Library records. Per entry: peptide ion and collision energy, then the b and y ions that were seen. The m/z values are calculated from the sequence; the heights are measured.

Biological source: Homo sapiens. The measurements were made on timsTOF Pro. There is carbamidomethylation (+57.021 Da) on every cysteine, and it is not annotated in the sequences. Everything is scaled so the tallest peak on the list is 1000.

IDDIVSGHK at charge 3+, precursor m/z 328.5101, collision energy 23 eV
m/z 755.4046 intensité 219 y7, m/z 640.3777 intensité 60 y6, m/z 527.2936 intensité 667 y5, m/z 457.2293 intensité 295 b4,
m/z 428.2252 intensité 1000 y4, m/z 419.2087 intensité 229 b8 2+, m/z 344.1452 intensité 459 b3, m/z 341.1932 intensité 645 y3,
m/z 284.1717 intensité 448 y2

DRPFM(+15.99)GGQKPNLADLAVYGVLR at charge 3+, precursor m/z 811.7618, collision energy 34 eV
m/z 1189.6940 intensité 323 y11, m/z 1130.5411 intensité 353 b10, m/z 1076.6099 intensité 391 y10, m/z 1033.4884 intensité 338 b9,
m/z 1005.5728 intensité 489 y9, m/z 913.9645 intensité 444 b17 2+, m/z 905.3934 intensité 211 b8, m/z 890.5458 intensité 451 y8,
m/z 864.4303 intensité 504 b16 2+, m/z 828.9117 intensité 549 b15 2+, m/z 777.4617 intensité 308 y7, m/z 777.3348 intensité 83 b7,
m/z 772.3698 intensité 241 b14 2+, m/z 714.8563 intensité 602 b13 2+, m/z 706.4246 intensité 444 y6, m/z 700.8984 intensité 1000 y13 2+,
m/z 663.2919 intensité 428 b5, m/z 622.7957 intensité 361 b11 2+, m/z 607.3562 intensité 609 y5, m/z 565.7742 intensité 654 b10 2+,
m/z 517.2478 intensité 444 b9 2+, m/z 516.2565 intensité 361 b4, m/z 503.2900 intensité 286 y9 2+, m/z 453.2003 intensité 586 b8 2+,
m/z 444.2929 intensité 391 y4, m/z 389.1711 intensité 398 b7 2+, m/z 288.2030 intensité 556 y2, m/z 272.1353 intensité 662 b2

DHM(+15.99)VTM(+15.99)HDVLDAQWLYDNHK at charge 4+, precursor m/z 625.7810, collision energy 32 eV
m/z 1001.4598 intensité 101 y16 2+, m/z 999.3659 intensité 198 b8, m/z 975.4683 intensité 264 y7, m/z 808.8888 intensité 242 y13 2+,
m/z 789.3890 intensité 445 y6, m/z 763.3242 intensité 234 b13 2+, m/z 747.2800 intensité 291 b6, m/z 699.2949 intensité 326 b12 2+,
m/z 676.3049 intensité 630 y5, m/z 663.7763 intensité 423 b11 2+, m/z 606.2628 intensité 260 b10 2+, m/z 600.2446 intensité 110 b5,
m/z 549.7208 intensité 291 b9 2+, m/z 513.2416 intensité 322 y4, m/z 500.1866 intensité 1000 b8 2+, m/z 488.2378 intensité 560 y7 2+,
m/z 400.1285 intensité 313 b3, m/z 398.2146 intensité 216 y3, m/z 395.1981 intensité 370 y6 2+, m/z 338.6561 intensité 396 y5 2+,
m/z 284.1717 intensité 335 y2, m/z 253.0931 intensité 286 b2

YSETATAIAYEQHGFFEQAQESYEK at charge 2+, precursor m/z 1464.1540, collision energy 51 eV
m/z 1465.6594 intensité 769 b13, m/z 1258.5586 intensité 558 y10, m/z 1111.4902 intensité 212 y9, m/z 724.3148 intensité 423 b7,
m/z 526.2507 intensité 1000 y4, m/z 439.2187 intensité 519 y3, m/z 276.1554 intensité 231 y2

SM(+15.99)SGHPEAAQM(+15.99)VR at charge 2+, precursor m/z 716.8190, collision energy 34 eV
m/z 1012.4153 intensité 106 b10, m/z 917.4509 intensité 510 y8, m/z 884.3567 intensité 231 b9, m/z 813.3196 intensité 269 b8,
m/z 742.2825 intensité 125 b7, m/z 691.3556 intensité 212 y6, m/z 620.3185 intensité 202 y5, m/z 549.2814 intensité 827 y4,
m/z 516.1871 intensité 1000 b5

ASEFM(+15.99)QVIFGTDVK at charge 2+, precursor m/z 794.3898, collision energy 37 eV
m/z 1153.5922 intensité 116 y10, m/z 1006.5568 intensité 126 y9, m/z 922.4339 intensité 242 b8, m/z 878.4982 intensité 748 y8,
m/z 779.4298 intensité 631 y7, m/z 666.3457 intensité 1000 y6, m/z 582.2228 intensité 232 b5, m/z 519.2773 intensité 758 y5,
m/z 361.2082 intensité 726 y3

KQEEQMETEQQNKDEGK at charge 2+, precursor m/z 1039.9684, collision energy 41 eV
m/z 1564.6908 intensité 380 y13, m/z 1261.5365 intensité 549 b10, m/z 1176.5491 intensité 380 y10, m/z 1133.4779 intensité 141 b9,
m/z 946.4589 intensité 423 y8, m/z 448.2038 intensité 732 y4, m/z 386.2034 intensité 1000 b3

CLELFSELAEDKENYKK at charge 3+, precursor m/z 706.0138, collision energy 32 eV
m/z 1453.7169 intensité 215 y12, m/z 1124.5582 intensité 81 y9, m/z 1053.5211 intensité 629 y8, m/z 978.5016 intensité 385 y16 2+,
m/z 924.4785 intensité 393 y7, m/z 921.9597 intensité 489 y15 2+, m/z 879.3917 intensité 200 b7, m/z 857.4384 intensité 659 y14 2+,
m/z 809.4516 intensité 415 y6, m/z 800.8963 intensité 800 y13 2+, m/z 727.3621 intensité 696 y12 2+, m/z 683.8461 intensité 459 y11 2+,
m/z 681.3566 intensité 304 y5, m/z 663.3171 intensité 326 b5, m/z 619.3248 intensité 444 y10 2+, m/z 562.7828 intensité 230 y9 2+,
m/z 552.3140 intensité 370 y4, m/z 527.2642 intensité 378 y8 2+, m/z 516.2487 intensité 326 b4, m/z 438.2711 intensité 444 y3,
m/z 403.1646 intensité 1000 b3, m/z 274.1220 intensité 430 b2

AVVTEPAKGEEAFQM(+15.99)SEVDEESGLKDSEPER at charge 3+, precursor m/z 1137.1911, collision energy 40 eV
m/z 1505.1796 intensité 471 b28 2+, m/z 1182.6001 intensité 376 b12, m/z 1117.5483 intensité 718 y10, m/z 1017.9698 intensité 788 b19 2+,
m/z 910.9222 intensité 435 b17 2+, m/z 860.4108 intensité 624 y7, m/z 732.3159 intensité 741 y6, m/z 688.3204 intensité 1000 y12 2+,
m/z 668.3614 intensité 518 b7, m/z 617.2889 intensité 518 y5, m/z 559.2778 intensité 753 y10 2+, m/z 401.2143 intensité 882 y3